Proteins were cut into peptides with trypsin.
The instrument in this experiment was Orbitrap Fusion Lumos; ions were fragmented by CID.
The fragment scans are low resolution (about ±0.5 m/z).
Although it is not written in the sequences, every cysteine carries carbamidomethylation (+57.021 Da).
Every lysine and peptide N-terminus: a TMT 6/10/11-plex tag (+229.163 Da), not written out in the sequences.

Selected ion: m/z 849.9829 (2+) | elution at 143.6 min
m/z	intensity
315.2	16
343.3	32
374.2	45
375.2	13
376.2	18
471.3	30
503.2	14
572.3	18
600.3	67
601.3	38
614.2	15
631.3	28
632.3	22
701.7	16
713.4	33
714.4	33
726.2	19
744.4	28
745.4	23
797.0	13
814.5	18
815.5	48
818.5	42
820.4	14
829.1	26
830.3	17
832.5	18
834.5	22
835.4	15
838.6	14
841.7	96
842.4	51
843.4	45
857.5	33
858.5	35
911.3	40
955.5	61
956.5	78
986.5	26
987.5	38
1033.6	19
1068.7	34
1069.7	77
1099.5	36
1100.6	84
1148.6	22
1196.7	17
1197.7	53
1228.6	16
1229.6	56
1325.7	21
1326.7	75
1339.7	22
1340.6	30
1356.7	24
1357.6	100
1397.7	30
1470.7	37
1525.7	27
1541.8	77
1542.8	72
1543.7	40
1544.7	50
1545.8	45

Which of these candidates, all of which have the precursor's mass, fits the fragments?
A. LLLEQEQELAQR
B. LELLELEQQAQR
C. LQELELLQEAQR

LQELELLQEAQR, choice C.

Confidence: 0.99
Ion assignments:
m/z 374.2: y3
m/z 503.2: y4
m/z 631.3: y5
m/z 744.4: y6
m/z 857.5: y7
m/z 986.5: y8
m/z 1099.5: y9
m/z 1228.6: y10
m/z 1356.7: y11
m/z 343.3: b1
m/z 471.3: b2
m/z 600.3: b3
m/z 713.4: b4
m/z 842.4: b5
m/z 955.5: b6
m/z 1068.7: b7
m/z 1196.7: b8
m/z 1325.7: b9
m/z 614.2: y5-17
m/z 1339.7: y11-17
m/z 315.2: a1
m/z 572.3: a3
m/z 814.5: a5
m/z 375.2: y3 iso1